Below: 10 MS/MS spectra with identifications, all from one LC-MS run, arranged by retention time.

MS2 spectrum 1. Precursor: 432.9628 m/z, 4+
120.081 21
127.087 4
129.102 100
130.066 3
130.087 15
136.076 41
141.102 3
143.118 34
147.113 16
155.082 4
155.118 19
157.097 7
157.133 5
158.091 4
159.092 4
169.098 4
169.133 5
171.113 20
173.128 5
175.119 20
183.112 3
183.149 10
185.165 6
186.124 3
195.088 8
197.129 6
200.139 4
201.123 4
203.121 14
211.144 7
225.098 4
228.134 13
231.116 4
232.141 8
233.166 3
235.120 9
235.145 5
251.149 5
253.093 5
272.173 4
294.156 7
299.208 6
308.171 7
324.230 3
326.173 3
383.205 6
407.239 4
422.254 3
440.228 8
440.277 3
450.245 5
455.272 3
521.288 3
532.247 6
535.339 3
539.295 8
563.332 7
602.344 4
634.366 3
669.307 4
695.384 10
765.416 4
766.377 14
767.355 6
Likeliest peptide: GVVMNPIDHPHGGGEGR
Estimated confidence: very likely, 90%
Fragment matches:
120.081 21 ?
127.087 4 ?
129.102 100 a2
130.066 3 ?
130.087 15 ?
136.076 41 ?
141.102 3 ?
143.118 34 ?
147.113 16 ?
155.082 4 ?
155.118 19 ?
157.097 7 b2
157.133 5 ?
158.091 4 y1-NH3
159.092 4 ?
169.098 4 ?
169.133 5 ?
171.113 20 ?
173.128 5 ?
175.119 20 y1
183.112 3 ?
183.149 10 ?
185.165 6 ?
186.124 3 ?
195.088 8 ?
197.129 6 ?
200.139 4 ?
201.123 4 ?
203.121 14 ?
211.144 7 ?
225.098 4 ?
228.134 13 ?
231.116 4 ?
232.141 8 y2
233.166 3 ?
235.120 9 ?
235.145 5 ?
251.149 5 ?
253.093 5 ?
272.173 4 ?
294.156 7 ?
299.208 6 ?
308.171 7 ?
324.230 3 ?
326.173 3 internal PID
383.205 6 ?
407.239 4 ?
422.254 3 ?
440.228 8 ?
440.277 3 ?
450.245 5 ?
455.272 3 ?
521.288 3 ?
532.247 6 y6
535.339 3 ?
539.295 8 ?
563.332 7 ?
602.344 4 ?
634.366 3 ?
669.307 4 y7
695.384 10 ?
765.416 4 ?
766.377 14 ?
767.355 6 ?

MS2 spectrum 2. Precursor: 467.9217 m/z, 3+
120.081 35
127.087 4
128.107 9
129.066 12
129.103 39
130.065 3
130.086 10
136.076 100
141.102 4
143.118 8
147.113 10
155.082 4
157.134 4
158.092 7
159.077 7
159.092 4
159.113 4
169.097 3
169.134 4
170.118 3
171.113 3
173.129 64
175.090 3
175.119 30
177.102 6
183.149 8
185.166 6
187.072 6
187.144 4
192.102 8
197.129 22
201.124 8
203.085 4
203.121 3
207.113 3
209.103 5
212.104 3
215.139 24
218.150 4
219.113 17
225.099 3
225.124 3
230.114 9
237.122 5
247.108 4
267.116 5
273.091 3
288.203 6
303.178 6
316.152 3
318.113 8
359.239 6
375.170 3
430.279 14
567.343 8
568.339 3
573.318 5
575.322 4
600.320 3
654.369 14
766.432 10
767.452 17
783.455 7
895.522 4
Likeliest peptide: EIYTQLSHAALR
Estimated confidence: near certain, 99%
Fragment matches:
120.081 35 ?
127.087 4 ?
128.107 9 ?
129.066 12 ?
129.103 39 ?
130.065 3 ?
130.086 10 ?
136.076 100 Y immonium
141.102 4 ?
143.118 8 ?
147.113 10 ?
155.082 4 ?
157.134 4 ?
158.092 7 y1-NH3
159.077 7 ?
159.092 4 ?
159.113 4 ?
169.097 3 ?
169.134 4 ?
170.118 3 ?
171.113 3 ?
173.129 64 ?
175.090 3 ?
175.119 30 y1
177.102 6 ?
183.149 8 ?
185.166 6 ?
187.072 6 ?
187.144 4 ?
192.102 8 ?
197.129 22 ?
201.124 8 ?
203.085 4 ?
203.121 3 ?
207.113 3 ?
209.103 5 ?
212.104 3 ?
215.139 24 a2
218.150 4 ?
219.113 17 ?
225.099 3 ?
225.124 3 b2-H2O
230.114 9 ?
237.122 5 ?
247.108 4 ?
267.116 5 ?
273.091 3 ?
288.203 6 y2
303.178 6 ?
316.152 3 ?
318.113 8 ?
359.239 6 y3
375.170 3 ?
430.279 14 y4
567.343 8 y5
568.339 3 ?
573.318 5 ?
575.322 4 ?
600.320 3 ?
654.369 14 y6
766.432 10 ?
767.452 17 y7
783.455 7 ?
895.522 4 y8

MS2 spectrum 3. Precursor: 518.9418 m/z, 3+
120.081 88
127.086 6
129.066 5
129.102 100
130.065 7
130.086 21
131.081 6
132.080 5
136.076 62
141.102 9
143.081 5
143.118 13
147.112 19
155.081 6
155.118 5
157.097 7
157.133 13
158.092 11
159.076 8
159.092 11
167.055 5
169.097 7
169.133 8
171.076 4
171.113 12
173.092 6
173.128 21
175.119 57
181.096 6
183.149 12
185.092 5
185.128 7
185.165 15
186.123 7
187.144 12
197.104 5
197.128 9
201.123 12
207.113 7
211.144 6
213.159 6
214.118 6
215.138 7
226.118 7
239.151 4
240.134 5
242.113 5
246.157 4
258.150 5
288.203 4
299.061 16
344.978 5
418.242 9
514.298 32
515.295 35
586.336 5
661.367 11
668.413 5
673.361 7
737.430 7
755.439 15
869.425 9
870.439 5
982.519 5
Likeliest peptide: YKVNVMFSAPTAAR
Estimated confidence: very likely, 90%
Fragment matches:
120.081 88 F immonium
127.086 6 ?
129.066 5 ?
129.102 100 ?
130.065 7 ?
130.086 21 ?
131.081 6 ?
132.080 5 ?
136.076 62 Y immonium
141.102 9 ?
143.081 5 ?
143.118 13 ?
147.112 19 ?
155.081 6 ?
155.118 5 ?
157.097 7 ?
157.133 13 ?
158.092 11 y1-NH3
159.076 8 ?
159.092 11 ?
167.055 5 ?
169.097 7 ?
169.133 8 ?
171.076 4 ?
171.113 12 ?
173.092 6 ?
173.128 21 ?
175.119 57 y1
181.096 6 ?
183.149 12 ?
185.092 5 ?
185.128 7 ?
185.165 15 ?
186.123 7 ?
187.144 12 ?
197.104 5 ?
197.128 9 ?
201.123 12 ?
207.113 7 ?
211.144 6 ?
213.159 6 ?
214.118 6 ?
215.138 7 ?
226.118 7 ?
239.151 4 ?
240.134 5 ?
242.113 5 ?
246.157 4 y2
258.150 5 y5(2+)
288.203 4 ?
299.061 16 ?
344.978 5 ?
418.242 9 y4
514.298 32 ?
515.295 35 y5
586.336 5 y6
661.367 11 ?
668.413 5 ?
673.361 7 y7
737.430 7 ?
755.439 15 ?
869.425 9 ?
870.439 5 ?
982.519 5 ?

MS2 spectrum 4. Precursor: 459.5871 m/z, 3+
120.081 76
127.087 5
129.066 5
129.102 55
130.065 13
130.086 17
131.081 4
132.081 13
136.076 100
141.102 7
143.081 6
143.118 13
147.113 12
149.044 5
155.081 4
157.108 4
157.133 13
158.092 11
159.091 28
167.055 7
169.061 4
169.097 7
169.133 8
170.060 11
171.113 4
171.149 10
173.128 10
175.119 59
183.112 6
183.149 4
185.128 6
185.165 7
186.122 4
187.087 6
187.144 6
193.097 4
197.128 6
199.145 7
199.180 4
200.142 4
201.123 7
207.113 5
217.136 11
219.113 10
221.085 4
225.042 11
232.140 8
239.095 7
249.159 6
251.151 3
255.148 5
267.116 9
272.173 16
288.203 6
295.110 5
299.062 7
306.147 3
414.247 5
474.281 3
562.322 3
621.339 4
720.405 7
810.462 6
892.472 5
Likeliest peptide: AAYMLPALRSGAR
Estimated confidence: very likely, 90%
Fragment matches:
120.081 76 ?
127.087 5 ?
129.066 5 ?
129.102 55 ?
130.065 13 ?
130.086 17 ?
131.081 4 ?
132.081 13 ?
136.076 100 Y immonium
141.102 7 ?
143.081 6 b2
143.118 13 ?
147.113 12 ?
149.044 5 ?
155.081 4 ?
157.108 4 y1-H2O
157.133 13 ?
158.092 11 y1-NH3
159.091 28 ?
167.055 7 ?
169.061 4 ?
169.097 7 ?
169.133 8 ?
170.060 11 ?
171.113 4 ?
171.149 10 ?
173.128 10 ?
175.119 59 y1
183.112 6 ?
183.149 4 ?
185.128 6 ?
185.165 7 ?
186.122 4 ?
187.087 6 ?
187.144 6 ?
193.097 4 ?
197.128 6 ?
199.145 7 ?
199.180 4 ?
200.142 4 ?
201.123 7 ?
207.113 5 ?
217.136 11 ?
219.113 10 ?
221.085 4 ?
225.042 11 ?
232.140 8 ?
239.095 7 ?
249.159 6 ?
251.151 3 ?
255.148 5 ?
267.116 9 ?
272.173 16 ?
288.203 6 ?
295.110 5 ?
299.062 7 ?
306.147 3 b3
414.247 5 y8(2+)
474.281 3 ?
562.322 3 ?
621.339 4 ?
720.405 7 ?
810.462 6 y8-NH3
892.472 5 ?

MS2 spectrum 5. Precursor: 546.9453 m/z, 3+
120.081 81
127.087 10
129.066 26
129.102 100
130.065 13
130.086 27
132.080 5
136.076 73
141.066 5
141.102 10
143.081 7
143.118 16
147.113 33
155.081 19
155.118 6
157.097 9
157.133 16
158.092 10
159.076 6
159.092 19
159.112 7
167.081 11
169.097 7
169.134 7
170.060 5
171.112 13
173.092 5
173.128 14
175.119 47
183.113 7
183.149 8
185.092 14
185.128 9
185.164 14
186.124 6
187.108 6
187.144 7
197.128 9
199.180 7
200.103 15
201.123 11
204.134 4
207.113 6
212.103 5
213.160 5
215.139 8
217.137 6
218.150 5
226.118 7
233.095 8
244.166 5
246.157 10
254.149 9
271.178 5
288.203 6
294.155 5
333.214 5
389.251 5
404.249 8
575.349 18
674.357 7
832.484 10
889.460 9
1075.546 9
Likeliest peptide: AGAAGVHWEDQLASVK
Estimated confidence: very likely, 90%
Fragment matches:
120.081 81 ?
127.087 10 ?
129.066 26 b2
129.102 100 y1-H2O
130.065 13 ?
130.086 27 y1-NH3
132.080 5 ?
136.076 73 ?
141.066 5 ?
141.102 10 ?
143.081 7 ?
143.118 16 ?
147.113 33 y1
155.081 19 ?
155.118 6 ?
157.097 9 ?
157.133 16 ?
158.092 10 ?
159.076 6 ?
159.092 19 W immonium
159.112 7 ?
167.081 11 ?
169.097 7 ?
169.134 7 ?
170.060 5 ?
171.112 13 ?
173.092 5 ?
173.128 14 ?
175.119 47 ?
183.113 7 ?
183.149 8 ?
185.092 14 ?
185.128 9 ?
185.164 14 ?
186.124 6 ?
187.108 6 ?
187.144 7 ?
197.128 9 ?
199.180 7 ?
200.103 15 b3
201.123 11 ?
204.134 4 ?
207.113 6 ?
212.103 5 ?
213.160 5 ?
215.139 8 ?
217.137 6 ?
218.150 5 ?
226.118 7 ?
233.095 8 ?
244.166 5 ?
246.157 10 ?
254.149 9 ?
271.178 5 ?
288.203 6 ?
294.155 5 ?
333.214 5 y3
389.251 5 ?
404.249 8 y4
575.349 18 ?
674.357 7 ?
832.484 10 ?
889.460 9 y8
1075.546 9 y9

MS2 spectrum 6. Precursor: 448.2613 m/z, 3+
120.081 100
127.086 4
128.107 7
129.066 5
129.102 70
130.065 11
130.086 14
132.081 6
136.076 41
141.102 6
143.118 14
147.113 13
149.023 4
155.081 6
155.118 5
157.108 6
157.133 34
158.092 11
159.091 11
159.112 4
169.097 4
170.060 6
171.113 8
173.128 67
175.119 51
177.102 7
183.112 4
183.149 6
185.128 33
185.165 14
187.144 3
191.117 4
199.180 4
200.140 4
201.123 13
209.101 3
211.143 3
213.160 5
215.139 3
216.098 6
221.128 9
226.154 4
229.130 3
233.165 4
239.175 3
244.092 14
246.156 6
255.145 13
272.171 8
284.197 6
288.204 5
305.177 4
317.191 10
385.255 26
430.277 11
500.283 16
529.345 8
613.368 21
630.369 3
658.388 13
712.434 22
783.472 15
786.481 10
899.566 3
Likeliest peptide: SLNEIKEVLAAR
Estimated confidence: near certain, 99%
Fragment matches:
120.081 100 ?
127.086 4 ?
128.107 7 ?
129.066 5 ?
129.102 70 ?
130.065 11 ?
130.086 14 ?
132.081 6 ?
136.076 41 ?
141.102 6 ?
143.118 14 ?
147.113 13 ?
149.023 4 ?
155.081 6 ?
155.118 5 ?
157.108 6 y1-H2O
157.133 34 ?
158.092 11 y1-NH3
159.091 11 ?
159.112 4 ?
169.097 4 ?
170.060 6 ?
171.113 8 ?
173.128 67 a2
175.119 51 y1
177.102 7 ?
183.112 4 b2-H2O
183.149 6 ?
185.128 33 ?
185.165 14 ?
187.144 3 ?
191.117 4 ?
199.180 4 ?
200.140 4 ?
201.123 13 b2
209.101 3 ?
211.143 3 ?
213.160 5 ?
215.139 3 ?
216.098 6 ?
221.128 9 ?
226.154 4 ?
229.130 3 y2-NH3
233.165 4 ?
239.175 3 ?
244.092 14 ?
246.156 6 y2
255.145 13 ?
272.171 8 ?
284.197 6 internal VLA
288.204 5 ?
305.177 4 ?
317.191 10 y3
385.255 26 ?
430.277 11 y4
500.283 16 ?
529.345 8 y5
613.368 21 ?
630.369 3 ?
658.388 13 y6
712.434 22 ?
783.472 15 ?
786.481 10 y7
899.566 3 y8

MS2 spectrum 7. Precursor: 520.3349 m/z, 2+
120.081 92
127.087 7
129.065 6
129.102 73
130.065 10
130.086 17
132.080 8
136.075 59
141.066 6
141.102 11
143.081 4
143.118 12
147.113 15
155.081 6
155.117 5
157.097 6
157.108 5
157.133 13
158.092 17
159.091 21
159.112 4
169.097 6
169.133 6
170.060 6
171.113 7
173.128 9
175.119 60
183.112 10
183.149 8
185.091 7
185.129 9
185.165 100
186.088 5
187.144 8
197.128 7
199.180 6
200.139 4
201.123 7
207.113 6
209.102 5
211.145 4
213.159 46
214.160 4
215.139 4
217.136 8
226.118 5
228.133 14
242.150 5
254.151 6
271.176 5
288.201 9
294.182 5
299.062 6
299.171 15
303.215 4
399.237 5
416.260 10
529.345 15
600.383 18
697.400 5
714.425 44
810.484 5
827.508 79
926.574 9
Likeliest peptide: IVLNALQLR
Estimated confidence: near certain, 99%
Fragment matches:
120.081 92 ?
127.087 7 ?
129.065 6 ?
129.102 73 ?
130.065 10 ?
130.086 17 ?
132.080 8 ?
136.075 59 ?
141.066 6 ?
141.102 11 ?
143.081 4 ?
143.118 12 ?
147.113 15 ?
155.081 6 ?
155.117 5 ?
157.097 6 ?
157.108 5 y1-H2O
157.133 13 internal AL-CO
158.092 17 y1-NH3
159.091 21 ?
159.112 4 ?
169.097 6 ?
169.133 6 ?
170.060 6 ?
171.113 7 ?
173.128 9 ?
175.119 60 y1
183.112 10 ?
183.149 8 ?
185.091 7 ?
185.129 9 internal AL
185.165 100 a2
186.088 5 internal NA
187.144 8 ?
197.128 7 ?
199.180 6 ?
200.139 4 internal LN-CO
201.123 7 ?
207.113 6 ?
209.102 5 ?
211.145 4 ?
213.159 46 b2
214.160 4 ?
215.139 4 ?
217.136 8 ?
226.118 5 ?
228.133 14 internal LN
242.150 5 internal LQ
254.151 6 ?
271.176 5 y2-NH3
288.201 9 y2
294.182 5 ?
299.062 6 ?
299.171 15 internal LNA
303.215 4 ?
399.237 5 y3-NH3
416.260 10 y3
529.345 15 y4
600.383 18 y5
697.400 5 y6-NH3
714.425 44 y6
810.484 5 y7-NH3
827.508 79 y7
926.574 9 y8

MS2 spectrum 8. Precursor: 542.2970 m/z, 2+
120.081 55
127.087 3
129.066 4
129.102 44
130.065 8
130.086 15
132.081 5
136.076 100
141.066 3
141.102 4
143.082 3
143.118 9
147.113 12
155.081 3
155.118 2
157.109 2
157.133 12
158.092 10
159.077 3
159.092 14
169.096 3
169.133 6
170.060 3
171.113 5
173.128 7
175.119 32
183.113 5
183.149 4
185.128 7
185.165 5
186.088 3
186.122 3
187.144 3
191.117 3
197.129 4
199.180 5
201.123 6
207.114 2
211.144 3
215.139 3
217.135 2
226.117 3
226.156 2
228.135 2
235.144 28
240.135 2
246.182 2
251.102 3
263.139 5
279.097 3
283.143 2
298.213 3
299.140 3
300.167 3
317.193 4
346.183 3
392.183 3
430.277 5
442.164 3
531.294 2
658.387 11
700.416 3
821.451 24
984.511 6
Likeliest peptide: VYYDLLAAR
Estimated confidence: near certain, 99%
Fragment matches:
120.081 55 ?
127.087 3 ?
129.066 4 ?
129.102 44 ?
130.065 8 ?
130.086 15 ?
132.081 5 ?
136.076 100 Y immonium
141.066 3 ?
141.102 4 ?
143.082 3 internal AA
143.118 9 ?
147.113 12 ?
155.081 3 ?
155.118 2 ?
157.109 2 y1-H2O
157.133 12 internal LA-CO
158.092 10 y1-NH3
159.077 3 ?
159.092 14 ?
169.096 3 ?
169.133 6 ?
170.060 3 ?
171.113 5 ?
173.128 7 ?
175.119 32 y1
183.113 5 ?
183.149 4 ?
185.128 7 internal LA
185.165 5 ?
186.088 3 ?
186.122 3 ?
187.144 3 ?
191.117 3 ?
197.129 4 ?
199.180 5 ?
201.123 6 ?
207.114 2 ?
211.144 3 ?
215.139 3 ?
217.135 2 ?
226.117 3 ?
226.156 2 ?
228.135 2 ?
235.144 28 a2
240.135 2 ?
246.182 2 ?
251.102 3 internal YD-CO
263.139 5 b2
279.097 3 internal YD
283.143 2 ?
298.213 3 internal LLA
299.140 3 ?
300.167 3 y3-NH3
317.193 4 y3
346.183 3 ?
392.183 3 internal YDL
430.277 5 y4
442.164 3 ?
531.294 2 ?
658.387 11 y6
700.416 3 ?
821.451 24 y7
984.511 6 y8

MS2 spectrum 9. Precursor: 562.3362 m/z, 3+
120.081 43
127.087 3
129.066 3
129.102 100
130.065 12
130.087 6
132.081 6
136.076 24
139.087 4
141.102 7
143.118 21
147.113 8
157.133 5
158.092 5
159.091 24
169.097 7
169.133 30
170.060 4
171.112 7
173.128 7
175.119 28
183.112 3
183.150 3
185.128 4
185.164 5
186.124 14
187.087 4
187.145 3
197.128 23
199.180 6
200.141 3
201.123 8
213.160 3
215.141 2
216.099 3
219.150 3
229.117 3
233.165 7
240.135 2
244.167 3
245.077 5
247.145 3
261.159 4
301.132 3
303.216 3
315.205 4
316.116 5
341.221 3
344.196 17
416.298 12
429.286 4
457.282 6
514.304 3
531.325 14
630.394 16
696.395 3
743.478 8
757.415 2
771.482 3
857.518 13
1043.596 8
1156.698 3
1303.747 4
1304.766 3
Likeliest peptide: GKPVFLWNLVDLKR
Estimated confidence: near certain, 99%
Fragment matches:
120.081 43 F immonium
127.087 3 ?
129.066 3 ?
129.102 100 ?
130.065 12 ?
130.087 6 ?
132.081 6 ?
136.076 24 ?
139.087 4 ?
141.102 7 ?
143.118 21 ?
147.113 8 ?
157.133 5 ?
158.092 5 y1-NH3
159.091 24 W immonium
169.097 7 b2-NH3
169.133 30 ?
170.060 4 ?
171.112 7 ?
173.128 7 ?
175.119 28 y1
183.112 3 b4-NH3(2+)
183.150 3 ?
185.128 4 ?
185.164 5 ?
186.124 14 b2
187.087 4 ?
187.145 3 ?
197.128 23 ?
199.180 6 ?
200.141 3 y3-NH3(2+)
201.123 8 ?
213.160 3 ?
215.141 2 ?
216.099 3 ?
219.150 3 ?
229.117 3 ?
233.165 7 ?
240.135 2 ?
244.167 3 ?
245.077 5 ?
247.145 3 ?
261.159 4 ?
301.132 3 ?
303.216 3 y2
315.205 4 ?
316.116 5 ?
341.221 3 ?
344.196 17 internal PVF
416.298 12 y3
429.286 4 ?
457.282 6 internal PVFL
514.304 3 y4-NH3
531.325 14 y4
630.394 16 y5
696.395 3 ?
743.478 8 y6
757.415 2 ?
771.482 3 ?
857.518 13 y7
1043.596 8 y8
1156.698 3 ?
1303.747 4 y10
1304.766 3 ?

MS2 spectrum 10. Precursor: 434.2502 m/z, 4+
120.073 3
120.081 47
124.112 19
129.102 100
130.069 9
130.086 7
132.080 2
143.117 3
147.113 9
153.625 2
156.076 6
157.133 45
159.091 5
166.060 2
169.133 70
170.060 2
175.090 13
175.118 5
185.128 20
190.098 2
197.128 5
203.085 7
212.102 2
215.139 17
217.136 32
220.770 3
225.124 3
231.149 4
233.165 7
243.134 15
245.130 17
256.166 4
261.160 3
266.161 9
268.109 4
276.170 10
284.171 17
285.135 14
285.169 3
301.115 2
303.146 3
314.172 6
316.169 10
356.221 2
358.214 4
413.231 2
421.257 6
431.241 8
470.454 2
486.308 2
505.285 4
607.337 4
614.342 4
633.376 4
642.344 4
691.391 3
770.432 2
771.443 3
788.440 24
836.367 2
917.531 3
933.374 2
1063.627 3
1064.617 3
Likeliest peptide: LMALELFKPFIFHK
Estimated confidence: near certain, 99%
Fragment matches:
120.073 3 ?
120.081 47 F immonium
124.112 19 ?
129.102 100 y1-H2O
130.069 9 ?
130.086 7 y1-NH3
132.080 2 ?
143.117 3 ?
147.113 9 y1
153.625 2 ?
156.076 6 ?
157.133 45 ?
159.091 5 ?
166.060 2 ?
169.133 70 ?
170.060 2 ?
175.090 13 ?
175.118 5 ?
185.128 20 ?
190.098 2 ?
197.128 5 ?
203.085 7 ?
212.102 2 ?
215.139 17 ?
217.136 32 a2
220.770 3 ?
225.124 3 ?
231.149 4 ?
233.165 7 ?
243.134 15 ?
245.130 17 b2
256.166 4 ?
261.160 3 ?
266.161 9 y2-H2O
268.109 4 ?
276.170 10 ?
284.171 17 y2
285.135 14 ?
285.169 3 ?
301.115 2 ?
303.146 3 ?
314.172 6 internal ALE
316.169 10 b3
356.221 2 ?
358.214 4 internal PFI
413.231 2 y3-H2O
421.257 6 ?
431.241 8 y3
470.454 2 ?
486.308 2 internal LFKP
505.285 4 ?
607.337 4 ?
614.342 4 ?
633.376 4 ?
642.344 4 ?
691.391 3 y5
770.432 2 ?
771.443 3 ?
788.440 24 y6
836.367 2 ?
917.531 3 ?
933.374 2 ?
1063.627 3 ?
1064.617 3 ?

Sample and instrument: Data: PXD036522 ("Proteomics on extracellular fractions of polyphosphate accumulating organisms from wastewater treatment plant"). An enrichment culture of polyphosphate accumulating organisms (dominated by Ca. Accumulibacter and Dechloromonas) was grown in an anaerobic-aerobic sequencing batch reactor simulating enhanced biological phosphate removal. The carbon source was switched to uniformly 13C-labelled acetate for 32 cycles (8 days), and biomass was sampled at the end of aerobic phases to follow 13C incorporation into extracellular polymeric substance proteins and estimate protein turnover. Sample conditions: organism: polyphosphate accumulating organism enrichment (Ca. Accumulibacter, Dechloromonas); material: extracellular polymeric substances of enrichment biomass; treatment: 13C-acetate labelling; medium: mineral medium with acetate and yeast extract; setting: anaerobic-aerobic sequencing batch reactor, end of aerobic phase; extract: alkaline EPS extraction (0.1 M NaOH, 80 °C). The digestion used trypsin. MS/MS on Q Exactive, fragmentation by HCD.